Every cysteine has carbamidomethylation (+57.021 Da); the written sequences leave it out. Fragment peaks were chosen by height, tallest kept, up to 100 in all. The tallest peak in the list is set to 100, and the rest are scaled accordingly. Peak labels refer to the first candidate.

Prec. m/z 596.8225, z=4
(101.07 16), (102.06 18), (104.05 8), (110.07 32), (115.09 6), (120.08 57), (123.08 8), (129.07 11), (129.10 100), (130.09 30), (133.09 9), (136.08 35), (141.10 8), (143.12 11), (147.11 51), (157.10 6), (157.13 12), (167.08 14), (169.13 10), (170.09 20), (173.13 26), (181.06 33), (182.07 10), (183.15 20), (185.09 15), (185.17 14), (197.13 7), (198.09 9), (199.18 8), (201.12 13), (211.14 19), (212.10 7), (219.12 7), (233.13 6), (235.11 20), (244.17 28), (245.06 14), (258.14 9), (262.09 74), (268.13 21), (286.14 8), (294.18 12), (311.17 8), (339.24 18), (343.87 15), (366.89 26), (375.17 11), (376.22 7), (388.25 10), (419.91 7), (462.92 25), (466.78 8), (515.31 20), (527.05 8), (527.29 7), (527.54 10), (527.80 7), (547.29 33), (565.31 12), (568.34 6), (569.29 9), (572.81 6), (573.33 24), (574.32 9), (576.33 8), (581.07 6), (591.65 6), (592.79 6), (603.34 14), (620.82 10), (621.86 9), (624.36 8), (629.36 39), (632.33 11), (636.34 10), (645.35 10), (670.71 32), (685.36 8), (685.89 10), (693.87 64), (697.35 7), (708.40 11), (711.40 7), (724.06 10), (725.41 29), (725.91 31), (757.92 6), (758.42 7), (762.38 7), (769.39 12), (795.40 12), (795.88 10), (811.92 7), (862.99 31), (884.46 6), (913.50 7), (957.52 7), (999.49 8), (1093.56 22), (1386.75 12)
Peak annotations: 129.10 -> y_1-H2O+, 262.09 -> b_2+, 693.87 -> y_12++, 147.11 -> y_1+, 547.29 -> y_9++, 670.71 -> y_18+++, 110.07 -> Imm-H, 862.99 -> y_15++, 130.09 -> y_1-NH3+, 462.92 -> y_12+++, 1093.56 -> y_9+, 268.13 -> int. PST-H2O, 339.24 -> int. PLK, 102.06 -> Imm-E, 101.07 -> Imm-Q, 245.06 -> b_2-NH3+, 1386.75 -> y_12+, 294.18 -> int. PPV, 632.33 -> y_5+, 375.17 -> b_3+, 708.40 -> y_19+++, 645.35 -> y_11++, 636.34 -> y_11-H2O++, 388.25 -> y_3+, 198.09 -> b_2-CH4SO+, 258.14 -> y_2-NH3+, 685.36 -> y_12-NH3++, 311.17 -> b_3-CH4SO+, 104.05 -> Imm-M, 286.14 -> int. PST, 758.42 -> y_13++ M+1, 757.92 -> y_13++
Proposed sequence: NM(ox)LPSTPLKPPVPNLHEDIQK [near certain, 99%]
PTMs: oxidation on M2; Calculated monoisotopic mass: 2383.2570 Da; Error: +1.6 ppm; Intensity explained: 45%; Bond coverage: 10 of 20; From protein: Protein transport protein Sec24A (SEC24A, O95486); Residues: 358-378; Observed mass: 2383.261 Da; Residues the ladder does not order: N1-M2, P4-T6, P7-L8, P11-V12, P13-H16, E17-D18, I19-Q20

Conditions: The sample was prepared from Homo sapiens. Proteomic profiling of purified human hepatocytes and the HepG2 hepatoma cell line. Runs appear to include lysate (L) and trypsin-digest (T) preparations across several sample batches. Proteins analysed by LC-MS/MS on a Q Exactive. Recorded for this sample: method: Q Exactive, LC-MS/MS. Protease used: trypsin. For these spectra the fragmentation method was HCD.